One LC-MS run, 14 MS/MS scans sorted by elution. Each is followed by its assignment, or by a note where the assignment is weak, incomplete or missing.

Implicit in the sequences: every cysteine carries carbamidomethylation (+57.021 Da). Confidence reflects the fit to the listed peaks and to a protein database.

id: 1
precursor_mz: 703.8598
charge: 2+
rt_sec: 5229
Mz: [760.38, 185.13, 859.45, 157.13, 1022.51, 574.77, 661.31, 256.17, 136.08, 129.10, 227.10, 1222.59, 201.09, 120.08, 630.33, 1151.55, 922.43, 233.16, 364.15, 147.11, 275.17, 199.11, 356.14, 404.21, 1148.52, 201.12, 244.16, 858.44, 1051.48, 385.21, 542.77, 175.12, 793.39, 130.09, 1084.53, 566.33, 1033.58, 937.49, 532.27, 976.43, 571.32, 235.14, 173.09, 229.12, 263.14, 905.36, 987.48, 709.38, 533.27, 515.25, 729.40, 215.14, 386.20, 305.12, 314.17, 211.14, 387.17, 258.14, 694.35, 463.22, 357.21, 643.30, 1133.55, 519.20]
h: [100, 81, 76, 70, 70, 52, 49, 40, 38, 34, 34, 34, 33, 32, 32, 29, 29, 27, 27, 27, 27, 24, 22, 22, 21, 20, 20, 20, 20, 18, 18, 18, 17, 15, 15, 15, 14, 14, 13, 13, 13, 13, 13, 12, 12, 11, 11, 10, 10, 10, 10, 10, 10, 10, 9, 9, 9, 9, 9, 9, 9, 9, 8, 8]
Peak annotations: y7 (760.38) | b2 (185.13) | y8 (859.45) | a2 (157.13) | y9 (1022.51) | y6 (661.31) | b3 (256.17) | immonium Y (136.08) | y1-H2O (129.10) | y11 (1222.59) | int(AE) (201.09) | y10 (1151.55) | int(AEY) (364.15) | y1 (147.11) | y3 (275.17) | y4 (404.21) | y2-NH3 (201.12) | b4 (385.21) | y1-NH3 (130.09) | y5 (532.27) | int(YV-CO) (235.14) | int(AE-CO) (173.09) | int(VQ(+0.98)) (229.12) | int(YV) (263.14) | y4-H2O (386.20) | int(LAE) (314.17) | y3-NH3 (258.14) | int(AEYV) (463.22) | a4 (357.21) | y6-H2O (643.30) | y10-H2O (1133.55)
First choice: ALAEYVVQ(+0.98)QEGAK (0.98)
Molecular formula: C62H99N15O22 | Calculated mass: 1405.7089 Da | Mass error: -2.7 ppm | Share of listed intensity explained: 62% | Taxon: Homo sapiens
Apparently also in the isolation window: FLPEEYPM(+15.99)AAPK [z=2] - y2 (244.16) | y6 (630.33) | y7 (793.39) | y8 (922.43) | y9 (1051.48) | y10 (1148.52)

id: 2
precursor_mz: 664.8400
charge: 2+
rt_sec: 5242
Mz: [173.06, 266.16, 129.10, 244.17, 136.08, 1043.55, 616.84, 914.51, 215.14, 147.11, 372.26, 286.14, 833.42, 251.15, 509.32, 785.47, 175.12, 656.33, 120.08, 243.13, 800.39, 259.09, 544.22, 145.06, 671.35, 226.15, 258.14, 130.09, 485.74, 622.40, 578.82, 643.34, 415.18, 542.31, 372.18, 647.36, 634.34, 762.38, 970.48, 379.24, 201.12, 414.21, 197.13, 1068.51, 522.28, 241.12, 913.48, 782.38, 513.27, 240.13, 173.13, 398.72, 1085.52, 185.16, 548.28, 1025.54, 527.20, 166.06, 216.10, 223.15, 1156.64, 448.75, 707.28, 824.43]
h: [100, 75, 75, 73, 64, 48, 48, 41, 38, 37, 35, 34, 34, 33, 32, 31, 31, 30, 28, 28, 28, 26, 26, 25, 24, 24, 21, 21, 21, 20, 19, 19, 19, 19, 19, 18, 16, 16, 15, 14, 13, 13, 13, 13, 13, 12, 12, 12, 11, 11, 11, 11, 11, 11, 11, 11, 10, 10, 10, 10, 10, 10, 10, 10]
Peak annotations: b1 (173.06) | int(HK) (266.16) | y1-H2O (129.10) | y2 (244.17) | immonium Y (136.08) | y8 (1043.55) | y7 (914.51) | int(IE-CO) (215.14) | y1 (147.11) | y3 (372.26) | b2 (286.14) | int(IH) (251.15) | y4 (509.32) | y6 (785.47) | precursor-NH3++ (656.33) | int(IE) (243.13) | int(EE) (259.09) | b4 (544.22) | a1 (145.06) | y2-H2O (226.15) | a2 (258.14) | y1-NH3 (130.09) | y5 (622.40) | y9++ (578.82) | b3 (415.18) | int(YIHK) (542.31) | int(IEE) (372.18) | int(IHK) (379.24) | int(YIH) (414.21) | b8-NH3 (1068.51) | y8++ (522.28) | y8-H2O++ (513.27) | b8 (1085.52) | y8-H2O (1025.54) | int(IH-CO) (223.15) | y9 (1156.64) | y7-H2O++ (448.75) | b5 (707.28)
First choice: (+43.01)-EIEEYIHKPK (0.99)
Molecular formula: C60H93N15O19 | Calculated mass: 1327.6772 Da | Mass error: -8.9 ppm | Share of listed intensity explained: 71% | Taxon: Homo sapiens

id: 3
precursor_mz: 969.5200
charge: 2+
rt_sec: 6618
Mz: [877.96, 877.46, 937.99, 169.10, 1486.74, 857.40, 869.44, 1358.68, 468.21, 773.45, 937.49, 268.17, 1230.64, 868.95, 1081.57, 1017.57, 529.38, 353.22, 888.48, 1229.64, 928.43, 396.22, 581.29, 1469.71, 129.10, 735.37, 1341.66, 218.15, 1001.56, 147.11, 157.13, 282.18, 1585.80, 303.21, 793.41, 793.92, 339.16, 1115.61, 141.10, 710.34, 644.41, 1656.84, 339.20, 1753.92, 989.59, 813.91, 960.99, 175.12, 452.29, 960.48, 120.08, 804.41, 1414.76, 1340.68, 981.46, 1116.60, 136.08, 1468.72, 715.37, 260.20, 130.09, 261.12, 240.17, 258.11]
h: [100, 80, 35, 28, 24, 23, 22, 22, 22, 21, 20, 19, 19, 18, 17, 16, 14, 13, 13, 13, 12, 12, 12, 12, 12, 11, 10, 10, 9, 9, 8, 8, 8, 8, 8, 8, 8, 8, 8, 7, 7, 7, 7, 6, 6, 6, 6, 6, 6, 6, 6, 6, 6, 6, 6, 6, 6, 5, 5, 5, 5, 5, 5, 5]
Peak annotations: y15++ M+1 (877.96) | y15++ (877.46) | int(PA) (169.10) | y12 (1486.74) | y15-NH3++ M+1 (869.44) | y11 (1358.68) | y6 (773.45) | b9 (937.49) | int(PAV) (268.17) | y10 M+1 (1230.64) | y15-NH3++ (868.95) | y4 (529.38) | b4 (353.22) | y7 (888.48) | y10 (1229.64) | int(PAVQ) (396.22) | y12-NH3 (1469.71) | y1-H2O (129.10) | y12-NH3++ (735.37) | y11-NH3 (1341.66) | y8 (1001.56) | y1 (147.11) | a2 (157.13) | b3 (282.18) | y13 (1585.80) | y2 (303.21) | y13++ (793.41) | y9 (1115.61) | int(PA-CO) (141.10) | y5 (644.41) | y14 (1656.84) | y15 (1753.92) | precursor-NH3++ (960.99) | b5 (452.29) | y11-H2O (1340.68) | y12-H2O (1468.72) | y1-NH3 (130.09) | int(QQ(+0.98)) (258.11)
First choice: ALPAVQQ(+0.98)NNLDEDLIRK (0.35) or ALPAVQQN(+0.98)NLDEDLIRK (0.30) or ALPAVQQNN(+0.98)LDEDLIRK (0.25)
Taxon: Homo sapiens

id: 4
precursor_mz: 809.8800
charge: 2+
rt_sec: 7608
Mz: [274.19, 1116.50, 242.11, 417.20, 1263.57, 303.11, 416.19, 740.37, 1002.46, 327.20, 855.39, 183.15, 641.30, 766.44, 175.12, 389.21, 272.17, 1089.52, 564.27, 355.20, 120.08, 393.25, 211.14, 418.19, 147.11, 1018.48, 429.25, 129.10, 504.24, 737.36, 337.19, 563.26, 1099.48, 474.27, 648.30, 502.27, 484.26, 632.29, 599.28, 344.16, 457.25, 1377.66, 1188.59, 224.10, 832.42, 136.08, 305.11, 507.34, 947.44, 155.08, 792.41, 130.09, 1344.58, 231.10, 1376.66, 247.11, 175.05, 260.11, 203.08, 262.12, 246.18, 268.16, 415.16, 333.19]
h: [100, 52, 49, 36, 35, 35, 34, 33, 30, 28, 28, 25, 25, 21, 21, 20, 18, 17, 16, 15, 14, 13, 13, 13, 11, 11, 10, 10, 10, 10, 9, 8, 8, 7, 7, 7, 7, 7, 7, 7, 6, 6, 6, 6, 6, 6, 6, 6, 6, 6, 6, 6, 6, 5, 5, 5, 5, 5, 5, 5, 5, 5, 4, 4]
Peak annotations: y2 (274.19) | y9 (1116.50) | b3 (242.11) | y10 (1263.57) | y6 (740.37) | y8 (1002.46) | a4 (327.20) | y7 (855.39) | int(PL-CO) (183.15) | y5 (641.30) | y1 (175.12) | y3 (389.21) | b4 (355.20) | immonium F (120.08) | int(PL) (211.14) | y4 (504.24) | y12++ (737.36) | b4-H2O (337.19) | y9-NH3 (1099.48) | a5 (474.27) | b5 (502.27) | b5-H2O (484.26) | y10++ (632.29) | b6-NH3 (599.28) | y11 M+1 (1377.66) | b3-H2O (224.10) | int(GP) (155.08) | b12 (1344.58) | y11 (1376.66) | int(FN) (262.12) | int(GPL) (268.16)
First choice: SGPLFNFDVHDDVR isolated at M+1 (0.90)
Molecular formula: C72H104N20O23 | Calculated mass: 1616.7583 Da | Share of listed intensity explained: 62% | Taxon: Homo sapiens

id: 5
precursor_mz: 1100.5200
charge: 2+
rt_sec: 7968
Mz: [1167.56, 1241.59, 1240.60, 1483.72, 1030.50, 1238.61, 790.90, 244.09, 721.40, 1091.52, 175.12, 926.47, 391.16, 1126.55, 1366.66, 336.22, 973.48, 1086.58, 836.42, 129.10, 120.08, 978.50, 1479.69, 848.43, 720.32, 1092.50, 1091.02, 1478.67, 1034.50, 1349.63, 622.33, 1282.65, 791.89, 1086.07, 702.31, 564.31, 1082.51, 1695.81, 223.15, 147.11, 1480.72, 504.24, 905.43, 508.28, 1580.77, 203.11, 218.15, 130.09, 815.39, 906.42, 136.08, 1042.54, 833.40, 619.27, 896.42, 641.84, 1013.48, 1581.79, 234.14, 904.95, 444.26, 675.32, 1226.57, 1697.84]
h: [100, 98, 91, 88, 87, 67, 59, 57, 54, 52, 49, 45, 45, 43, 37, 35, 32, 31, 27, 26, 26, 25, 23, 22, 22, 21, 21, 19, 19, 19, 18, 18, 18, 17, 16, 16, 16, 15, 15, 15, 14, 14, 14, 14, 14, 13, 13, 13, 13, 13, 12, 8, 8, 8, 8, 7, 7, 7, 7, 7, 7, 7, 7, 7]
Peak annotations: y10 (1167.56) | y9 (1030.50) | y11 (1238.61) | y14++ (790.90) | b2 (244.09) | y6 (721.40) | precursor-NH3++ (1091.52) | y1 (175.12) | b3 (391.16) | y12 (1366.66) | y8 (973.48) | y7 (836.42) | immonium F (120.08) | y17++ (978.50) | b6 (720.32) | precursor-H2O++ (1091.02) | b13 (1478.67) | y12-NH3 (1349.63) | y5 (622.33) | b6-H2O (702.31) | y15 (1695.81) | b4 (504.24) | y4 (508.28) | y14 (1580.77) | b7-H2O (815.39) | y18++ (1042.54) | b7 (833.40) | b5 (619.27) | y9-NH3 (1013.48) | y16++ (904.95) | y12-NH3++ (675.32) | b11 (1226.57)
First choice: DQFLDTLQAHGHDVNSFVR isolated at M+1 (0.90)
Molecular formula: C96H143N29O31 | Calculated mass: 2198.0505 Da | Share of listed intensity explained: 55% | Taxon: Homo sapiens

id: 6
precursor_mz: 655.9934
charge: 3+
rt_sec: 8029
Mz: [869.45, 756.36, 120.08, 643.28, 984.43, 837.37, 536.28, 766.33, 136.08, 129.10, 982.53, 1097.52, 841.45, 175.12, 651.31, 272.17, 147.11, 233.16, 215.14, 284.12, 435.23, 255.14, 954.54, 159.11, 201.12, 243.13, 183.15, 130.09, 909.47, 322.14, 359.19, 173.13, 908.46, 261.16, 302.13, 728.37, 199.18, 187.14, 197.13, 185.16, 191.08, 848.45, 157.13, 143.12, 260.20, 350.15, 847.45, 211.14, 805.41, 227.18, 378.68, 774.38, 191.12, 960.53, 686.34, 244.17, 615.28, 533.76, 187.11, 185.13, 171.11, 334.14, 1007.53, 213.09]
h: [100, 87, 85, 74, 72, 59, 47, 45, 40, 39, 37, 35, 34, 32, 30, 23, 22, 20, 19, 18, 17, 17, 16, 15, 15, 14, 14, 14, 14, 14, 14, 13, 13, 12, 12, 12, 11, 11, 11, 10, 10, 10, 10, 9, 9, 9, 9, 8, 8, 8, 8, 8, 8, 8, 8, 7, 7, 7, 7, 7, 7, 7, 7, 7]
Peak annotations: b7 (869.45) | b6 (756.36) | immonium F (120.08) | b5 (643.28) | y8 (984.43) | y7 (837.37) | y4 (536.28) | y6 (766.33) | immonium Y (136.08) | b8 (982.53) | y9 (1097.52) | a7 (841.45) | y1 (175.12) | y5 (651.31) | y2 (272.17) | int(IF-CO) (233.16) | y2-NH3 (255.14) | b5++ (322.14) | int(IF) (261.16) | a6 (728.37) | int(LI-CO) (199.18) | int(LI) (227.18) | b6++ (378.68) | a5 (615.28) | int(FAD) (334.14)
First choice: RN(+0.98)ENQLIIFADDTYPR (0.45) or RNENQ(+0.98)LIIFADDTYPR (0.30) or RNEN(+0.98)QLIIFADDTYPR (0.25)
Taxon: Homo sapiens

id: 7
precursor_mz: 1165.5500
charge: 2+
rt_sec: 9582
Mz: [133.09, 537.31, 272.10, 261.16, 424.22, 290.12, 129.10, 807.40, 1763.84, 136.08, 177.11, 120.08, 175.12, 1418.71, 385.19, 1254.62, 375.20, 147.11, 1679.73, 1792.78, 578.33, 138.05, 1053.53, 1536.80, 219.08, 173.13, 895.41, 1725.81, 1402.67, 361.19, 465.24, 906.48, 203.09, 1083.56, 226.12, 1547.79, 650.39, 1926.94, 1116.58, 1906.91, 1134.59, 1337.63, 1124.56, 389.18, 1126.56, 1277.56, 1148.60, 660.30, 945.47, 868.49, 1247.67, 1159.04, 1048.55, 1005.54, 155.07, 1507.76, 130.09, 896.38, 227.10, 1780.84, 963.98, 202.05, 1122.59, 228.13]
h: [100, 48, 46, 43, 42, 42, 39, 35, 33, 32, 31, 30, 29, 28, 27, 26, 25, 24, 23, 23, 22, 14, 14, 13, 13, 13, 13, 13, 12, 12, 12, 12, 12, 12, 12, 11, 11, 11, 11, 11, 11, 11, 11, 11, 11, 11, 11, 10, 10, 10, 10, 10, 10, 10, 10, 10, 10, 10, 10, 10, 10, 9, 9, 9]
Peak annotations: y4 (537.31) | b3-H2O (272.10) | y2 (261.16) | y3 (424.22) | b3 (290.12) | y1-H2O (129.10) | y15 (1763.84) | immonium Y (136.08) | immonium F (120.08) | y12 (1418.71) | b4-H2O (385.19) | y1 (147.11) | b15 (1679.73) | b2 (203.09) | y13 (1547.79) | y5 (650.39) | y16 (1926.94) | y9-H2O (1116.58) | y9 (1134.59) | y7 (868.49) | y10 (1247.67) | y8 (1005.54) | y1-NH3 (130.09) | y16++ (963.98) | int(NI) (228.13)
First choice: MASIYSEEGNIEHAFILYNK isolated at M+1 (0.90)
Molecular formula: C105H157N25O33S | Calculated mass: 2328.1096 Da | Share of listed intensity explained: 48% | Taxon: Homo sapiens

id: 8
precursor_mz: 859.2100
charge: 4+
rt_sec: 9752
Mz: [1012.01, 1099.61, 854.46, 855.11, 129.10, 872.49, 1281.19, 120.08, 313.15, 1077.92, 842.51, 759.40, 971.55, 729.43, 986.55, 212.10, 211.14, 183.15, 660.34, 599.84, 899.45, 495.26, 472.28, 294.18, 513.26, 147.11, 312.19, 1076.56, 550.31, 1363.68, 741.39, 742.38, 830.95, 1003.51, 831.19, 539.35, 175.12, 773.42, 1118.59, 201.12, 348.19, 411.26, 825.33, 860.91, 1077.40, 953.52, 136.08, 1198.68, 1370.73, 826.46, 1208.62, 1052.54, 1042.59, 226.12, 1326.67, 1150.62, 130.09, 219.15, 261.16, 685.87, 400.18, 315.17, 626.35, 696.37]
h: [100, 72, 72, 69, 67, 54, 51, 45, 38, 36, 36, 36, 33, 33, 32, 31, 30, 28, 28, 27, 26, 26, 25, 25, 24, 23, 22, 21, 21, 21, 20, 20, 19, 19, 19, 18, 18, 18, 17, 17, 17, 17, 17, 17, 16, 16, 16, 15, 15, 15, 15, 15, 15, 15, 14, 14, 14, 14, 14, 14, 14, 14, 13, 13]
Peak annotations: y20++ (1012.01) | y10 (1099.61) | y25+++ (854.46) | y1-H2O (129.10) | b8 (872.49) | y25++ (1281.19) | immonium F (120.08) | int(PNT) (313.15) | y7 (842.51) | y8 (971.55) | y6 (729.43) | int(PN) (212.10) | b2 (211.14) | a2 (183.15) | int(PNTSLF) (660.34) | y11++ (599.84) | y18++ (899.45) | b5-H2O (495.26) | y4 (472.28) | int(PLT-H2O) (294.18) | b5 (513.26) | y1 (147.11) | int(PLT) (312.19) | y10++ (550.31) | int(PLTVK) (539.35) | b7 (773.42) | int(SL) (201.12) | int(SLF) (348.19) | int(VPLT) (411.26) | y11 (1198.68) | y13 (1370.73) | y9 (1042.59) | int(PQ) (226.12) | y1-NH3 (130.09) | int(LF) (261.16) | y13++ (685.87) | int(PNTS) (400.18) | b6 (626.35)
First choice: IPNTSLFVPLTVKPQGPSADGDVGAELTRPLDK isolated at M+1 (0.90)
Molecular formula: C153H250N40O49 | Calculated mass: 3431.8300 Da | Share of listed intensity explained: 68% | Taxon: Homo sapiens

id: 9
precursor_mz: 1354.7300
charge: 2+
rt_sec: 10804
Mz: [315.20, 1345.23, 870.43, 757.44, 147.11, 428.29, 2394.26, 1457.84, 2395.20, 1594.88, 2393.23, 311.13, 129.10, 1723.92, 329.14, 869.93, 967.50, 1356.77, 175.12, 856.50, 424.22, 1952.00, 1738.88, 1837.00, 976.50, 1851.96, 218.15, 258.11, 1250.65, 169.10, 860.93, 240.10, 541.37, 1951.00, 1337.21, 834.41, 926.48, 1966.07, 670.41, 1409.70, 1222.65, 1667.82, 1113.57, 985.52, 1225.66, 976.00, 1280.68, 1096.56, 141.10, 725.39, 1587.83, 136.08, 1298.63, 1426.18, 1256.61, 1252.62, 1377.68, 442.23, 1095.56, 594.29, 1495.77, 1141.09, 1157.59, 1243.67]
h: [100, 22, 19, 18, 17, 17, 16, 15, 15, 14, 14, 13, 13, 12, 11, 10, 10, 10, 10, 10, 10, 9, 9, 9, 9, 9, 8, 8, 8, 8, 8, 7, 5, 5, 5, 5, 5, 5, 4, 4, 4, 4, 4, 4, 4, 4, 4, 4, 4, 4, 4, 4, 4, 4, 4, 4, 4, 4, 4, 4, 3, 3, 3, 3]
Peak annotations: y3 (315.20) | precursor-H2O++ (1345.23) | b16++ M+1 (870.43) | y7 (757.44) | y1 (147.11) | y4 (428.29) | y14 (1457.84) | y15 (1594.88) | b22 (2393.23) | b3-H2O (311.13) | y1-H2O (129.10) | y16 (1723.92) | b3 (329.14) | b16++ (869.93) | b9-NH3 (967.50) | y13 (1356.77) | y8 (856.50) | b4-H2O (424.22) | b18 M+1 (1952.00) | b16 (1738.88) | y17 (1837.00) | b18++ M+1 (976.50) | b17 (1851.96) | y2 (218.15) | b2 (258.11) | b11 (1250.65) | int(PA) (169.10) | b16-H2O++ (860.93) | b2-H2O (240.10) | y5 (541.37) | b18 (1951.00) | b15++ (834.41) | b17++ (926.48) | y6 (670.41) | a11 (1222.65) | b15 (1667.82) | b10 (1113.57) | b18++ (976.00) | b10-NH3 (1096.56) | int(PA-CO) (141.10) | b7-H2O (725.39) | b4 (442.23) | b10-H2O (1095.56)
First choice: EQALSTLQLEHTSTQALVSELLPAK isolated at M+1 (0.90)
Molecular formula: C118H199N31O41 | Calculated mass: 2706.4440 Da | Share of listed intensity explained: 82% | Taxon: Homo sapiens

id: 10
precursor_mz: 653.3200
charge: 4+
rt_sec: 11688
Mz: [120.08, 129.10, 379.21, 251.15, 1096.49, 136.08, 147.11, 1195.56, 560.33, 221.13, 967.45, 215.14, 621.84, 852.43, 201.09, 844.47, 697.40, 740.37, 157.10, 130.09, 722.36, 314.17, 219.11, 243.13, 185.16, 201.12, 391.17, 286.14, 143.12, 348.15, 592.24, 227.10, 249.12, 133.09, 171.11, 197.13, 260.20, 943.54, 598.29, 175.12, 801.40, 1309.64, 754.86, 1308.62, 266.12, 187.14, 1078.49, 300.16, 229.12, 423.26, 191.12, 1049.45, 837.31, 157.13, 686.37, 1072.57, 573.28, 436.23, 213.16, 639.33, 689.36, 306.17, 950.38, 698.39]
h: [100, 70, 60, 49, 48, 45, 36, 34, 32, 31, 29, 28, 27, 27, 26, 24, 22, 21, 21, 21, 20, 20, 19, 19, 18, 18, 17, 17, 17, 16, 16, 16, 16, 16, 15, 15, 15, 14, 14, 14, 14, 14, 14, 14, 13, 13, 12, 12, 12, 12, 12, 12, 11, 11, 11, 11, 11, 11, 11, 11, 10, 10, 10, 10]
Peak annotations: immonium F (120.08) | y1-H2O (129.10) | b3 (379.21) | b2 (251.15) | y8 (1096.49) | immonium Y (136.08) | y1 (147.11) | y9 (1195.56) | int(TF-CO) (221.13) | y7 (967.45) | int(TL) (215.14) | y6 (852.43) | int(AE) (201.09) | b6 (740.37) | y1-NH3 (130.09) | b6-H2O (722.36) | int(AEL) (314.17) | int(FA) (219.11) | int(EL) (243.13) | int(LV-CO) (185.16) | int(VE-CO) (201.12) | int(FAE) (348.15) | int(TF) (249.12) | int(TL-H2O) (197.13) | y2 (260.20) | y9++ (598.29) | y12++ (754.86) | int(HQ) (266.12) | int(TL-CO) (187.14) | y8-H2O (1078.49) | int(VE) (229.12) | y3 (423.26) | int(FA-CO) (191.12) | int(LV) (213.16) | b5 (639.33) | y5 (689.36)
First choice: IHQPYTLTFAELVEDYEHYIK isolated at M+1 (0.90)
Molecular formula: C123H177N27O36 | Calculated mass: 2608.2850 Da | Share of listed intensity explained: 68% | Taxon: Homo sapiens

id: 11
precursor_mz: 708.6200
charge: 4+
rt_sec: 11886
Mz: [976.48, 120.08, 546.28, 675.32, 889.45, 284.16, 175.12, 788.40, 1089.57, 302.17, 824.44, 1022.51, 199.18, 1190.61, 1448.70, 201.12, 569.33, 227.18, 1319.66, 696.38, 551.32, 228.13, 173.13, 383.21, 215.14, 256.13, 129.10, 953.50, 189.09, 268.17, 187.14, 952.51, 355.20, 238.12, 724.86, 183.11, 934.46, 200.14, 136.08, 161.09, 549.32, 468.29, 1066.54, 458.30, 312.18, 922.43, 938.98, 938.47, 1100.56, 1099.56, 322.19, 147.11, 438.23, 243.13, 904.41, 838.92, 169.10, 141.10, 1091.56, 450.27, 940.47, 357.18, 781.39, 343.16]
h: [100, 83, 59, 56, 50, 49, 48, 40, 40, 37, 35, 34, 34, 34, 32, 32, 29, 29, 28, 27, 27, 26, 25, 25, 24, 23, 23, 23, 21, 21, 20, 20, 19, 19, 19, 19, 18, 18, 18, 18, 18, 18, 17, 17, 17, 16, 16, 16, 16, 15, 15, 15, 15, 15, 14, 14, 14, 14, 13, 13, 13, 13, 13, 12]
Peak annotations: y8 (976.48) | y4 (546.28) | y5 (675.32) | y7 (889.45) | b3-H2O (284.16) | y1 (175.12) | y6 (788.40) | y9 (1089.57) | b3 (302.17) | int(II-CO) (199.18) | y10 (1190.61) | y12 (1448.70) | int(SI) (201.12) | b6-H2O (569.33) | int(II) (227.18) | y11 (1319.66) | int(SI-CO) (173.13) | y3 (383.21) | int(TI) (215.14) | int(SPA) (256.13) | b2 (189.09) | int(TI-CO) (187.14) | int(SPA-H2O) (238.12) | y12++ (724.86) | int(SI-H2O) (183.11) | immonium Y (136.08) | a2 (161.09) | b5-H2O (468.29) | y19++ (1066.54) | y2 (312.18) | y16++ (938.98) | int(LE) (243.13) | int(PA) (169.10) | int(PA-CO) (141.10) | y13++ (781.39) | int(SPAS) (343.16)
First choice: TSIIATISPASLN(+0.98)LEETLSTLEYAHR (0.90) or TSIIATISPASLNLEETLSTLEYAHR isolated at M+1 (0.10)
Molecular formula: C124H203N31O44 | Calculated mass: 2830.4600 Da | Mass error: -3.2 ppm | Share of listed intensity explained: 64% | Taxon: Homo sapiens

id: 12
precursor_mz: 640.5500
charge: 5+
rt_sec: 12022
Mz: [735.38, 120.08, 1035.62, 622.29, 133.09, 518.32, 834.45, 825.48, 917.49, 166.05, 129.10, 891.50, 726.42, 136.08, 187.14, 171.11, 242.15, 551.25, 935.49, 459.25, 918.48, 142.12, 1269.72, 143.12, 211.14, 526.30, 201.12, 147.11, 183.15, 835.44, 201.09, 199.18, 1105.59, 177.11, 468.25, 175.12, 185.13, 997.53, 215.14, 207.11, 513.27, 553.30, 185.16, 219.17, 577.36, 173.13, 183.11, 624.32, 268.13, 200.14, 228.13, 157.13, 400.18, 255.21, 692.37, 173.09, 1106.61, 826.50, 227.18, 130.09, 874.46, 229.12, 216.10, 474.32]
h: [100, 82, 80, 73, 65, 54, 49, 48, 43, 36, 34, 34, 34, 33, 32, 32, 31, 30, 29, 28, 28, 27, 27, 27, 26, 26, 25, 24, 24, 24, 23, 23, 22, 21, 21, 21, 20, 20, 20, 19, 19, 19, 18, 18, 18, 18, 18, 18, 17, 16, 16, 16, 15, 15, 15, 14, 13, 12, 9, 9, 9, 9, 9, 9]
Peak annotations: immonium F (120.08) | y9 (1035.62) | y9++ (518.32) | y15-NH3++ (834.45) | y7 (825.48) | y1-H2O (129.10) | y16++ (891.50) | y6 (726.42) | int(GLA) (242.15) | b8-NH3++ (459.25) | y11 (1269.72) | y4 (526.30) | y1 (147.11) | int(PSTNI) (513.27) | int(PSTN) (400.18) | y1-NH3 (130.09)
First choice: (+42.01)-QLHEAIVTLGLAEPSTNISFPLVTVHLEK (0.90)
Molecular formula: C146H236N36O44 | Calculated mass: 3197.7336 Da | Mass error: -6.2 ppm | Share of listed intensity explained: 34% | Taxon: Homo sapiens

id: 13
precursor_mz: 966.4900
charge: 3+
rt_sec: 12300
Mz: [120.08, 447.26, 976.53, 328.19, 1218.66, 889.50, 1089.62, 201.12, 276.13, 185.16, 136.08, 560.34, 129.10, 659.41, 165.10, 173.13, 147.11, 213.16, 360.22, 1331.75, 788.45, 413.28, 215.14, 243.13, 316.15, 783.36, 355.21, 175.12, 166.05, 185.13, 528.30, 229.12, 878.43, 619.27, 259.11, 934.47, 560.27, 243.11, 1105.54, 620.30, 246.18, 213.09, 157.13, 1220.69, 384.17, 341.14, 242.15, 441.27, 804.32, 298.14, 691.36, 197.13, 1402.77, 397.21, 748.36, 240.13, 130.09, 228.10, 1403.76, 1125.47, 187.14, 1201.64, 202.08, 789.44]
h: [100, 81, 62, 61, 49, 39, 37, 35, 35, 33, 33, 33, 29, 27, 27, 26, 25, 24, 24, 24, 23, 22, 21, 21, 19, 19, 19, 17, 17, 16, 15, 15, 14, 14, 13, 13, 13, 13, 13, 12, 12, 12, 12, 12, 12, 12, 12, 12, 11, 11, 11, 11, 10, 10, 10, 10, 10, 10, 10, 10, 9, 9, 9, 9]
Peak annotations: immonium F (120.08) | y4 (447.26) | y9 (976.53) | b3 (328.19) | y11 (1218.66) | y8 (889.50) | y10 (1089.62) | int(IS) (201.12) | a2 (185.16) | immonium Y (136.08) | y5 (560.34) | y1-H2O (129.10) | y6 (659.41) | int(IS-CO) (173.13) | y1 (147.11) | b2 (213.16) | y3 (360.22) | y12 (1331.75) | y7 (788.45) | a4 (413.28) | int(IE-CO) (215.14) | int(IE) (243.13) | int(DIS) (316.15) | int(AI) (185.13) | b5 (528.30) | int(DI) (229.12) | b9 (934.47) | int(NQ) (243.11) | y2 (246.18) | int(AI-CO) (157.13) | b4 (441.27) | int(DIS-H2O) (298.14) | b6 (691.36) | y13 (1402.77) | y1-NH3 (130.09) | y11-NH3 (1201.64) | int(SN) (202.08)
First choice: LVDISYGGENGFNQAIELSTEVLSNVK isolated at M+1 (0.90)
Molecular formula: C127H202N32O45 | Calculated mass: 2895.4502 Da | Share of listed intensity explained: 73% | Taxon: Homo sapiens

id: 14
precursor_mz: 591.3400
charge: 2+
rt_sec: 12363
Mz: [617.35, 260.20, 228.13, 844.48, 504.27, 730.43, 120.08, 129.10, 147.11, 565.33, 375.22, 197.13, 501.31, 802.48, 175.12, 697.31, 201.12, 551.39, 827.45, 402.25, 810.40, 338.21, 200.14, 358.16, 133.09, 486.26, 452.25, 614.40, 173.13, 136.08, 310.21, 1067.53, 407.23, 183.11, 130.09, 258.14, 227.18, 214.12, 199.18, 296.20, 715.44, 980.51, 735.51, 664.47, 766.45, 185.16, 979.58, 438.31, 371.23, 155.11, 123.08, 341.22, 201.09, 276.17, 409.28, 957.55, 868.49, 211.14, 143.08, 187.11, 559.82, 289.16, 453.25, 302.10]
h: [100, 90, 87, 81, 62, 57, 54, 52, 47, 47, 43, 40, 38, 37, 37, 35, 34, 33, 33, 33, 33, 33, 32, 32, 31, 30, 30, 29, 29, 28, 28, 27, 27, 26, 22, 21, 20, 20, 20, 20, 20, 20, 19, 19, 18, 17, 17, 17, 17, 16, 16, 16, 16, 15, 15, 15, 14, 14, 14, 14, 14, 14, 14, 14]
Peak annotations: y5 (617.35) | y2 (260.20) | y7 (844.48) | y4 (504.27) | y6 (730.43) | y1-H2O (129.10) | y1 (147.11) | b5 (565.33) | y3 (375.22) | a2 (197.13) | y7-NH3 (827.45) | b3 (338.21) | int(LED) (358.16) | y4-H2O (486.26) | b4 (452.25) | a3 (310.21) | y1-NH3 (130.09) | int(IIN) (341.22) | y8 (957.55)
First choice: (-17.03)-QIINLLEDLK (0.99)
Molecular formula: C54H92N12O17 | Calculated mass: 1180.6703 Da | Mass error: -4.1 ppm | Share of listed intensity explained: 44% | Taxon: Homo sapiens

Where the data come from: Origin (species): Homo sapiens. Experimental condition: run type: fraction series; strain: HEK293; material: cells; dose: 250 µg peptide; fraction: 03. Proteolytic enzyme: trypsin. The peptide ions were fragmented by HCD.